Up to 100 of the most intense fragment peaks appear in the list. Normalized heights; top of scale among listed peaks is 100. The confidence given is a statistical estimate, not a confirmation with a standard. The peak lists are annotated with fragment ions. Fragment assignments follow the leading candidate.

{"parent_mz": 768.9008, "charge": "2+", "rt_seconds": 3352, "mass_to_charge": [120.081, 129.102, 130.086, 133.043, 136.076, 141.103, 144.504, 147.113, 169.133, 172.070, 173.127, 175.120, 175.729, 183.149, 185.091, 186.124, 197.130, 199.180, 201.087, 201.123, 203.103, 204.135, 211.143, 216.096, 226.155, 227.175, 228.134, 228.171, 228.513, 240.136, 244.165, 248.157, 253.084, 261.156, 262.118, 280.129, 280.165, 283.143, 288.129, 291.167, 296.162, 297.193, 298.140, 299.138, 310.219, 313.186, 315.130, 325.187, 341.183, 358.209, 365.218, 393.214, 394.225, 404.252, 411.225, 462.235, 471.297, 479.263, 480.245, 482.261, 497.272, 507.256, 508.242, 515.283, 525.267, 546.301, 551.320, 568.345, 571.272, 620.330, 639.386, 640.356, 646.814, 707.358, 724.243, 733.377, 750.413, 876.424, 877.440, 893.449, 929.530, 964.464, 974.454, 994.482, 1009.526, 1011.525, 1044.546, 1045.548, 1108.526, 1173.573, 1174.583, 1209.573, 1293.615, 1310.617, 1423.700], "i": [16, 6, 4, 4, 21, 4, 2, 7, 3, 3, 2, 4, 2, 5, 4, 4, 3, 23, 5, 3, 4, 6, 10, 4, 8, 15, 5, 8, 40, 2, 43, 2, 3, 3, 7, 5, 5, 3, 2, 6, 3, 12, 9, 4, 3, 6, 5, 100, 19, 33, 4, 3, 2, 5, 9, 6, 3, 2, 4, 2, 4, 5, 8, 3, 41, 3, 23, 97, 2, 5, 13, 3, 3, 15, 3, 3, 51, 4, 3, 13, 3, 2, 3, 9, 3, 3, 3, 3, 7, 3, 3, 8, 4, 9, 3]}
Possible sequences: none found

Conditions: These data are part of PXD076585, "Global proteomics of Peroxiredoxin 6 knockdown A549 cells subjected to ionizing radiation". Sampled organism(s): Homo sapiens. Experimental condition: strain: A549; material: cells. Cleavage enzyme: trypsin. Spectra were acquired by HCD fragmentation; the instrument was Orbitrap Exploris 480.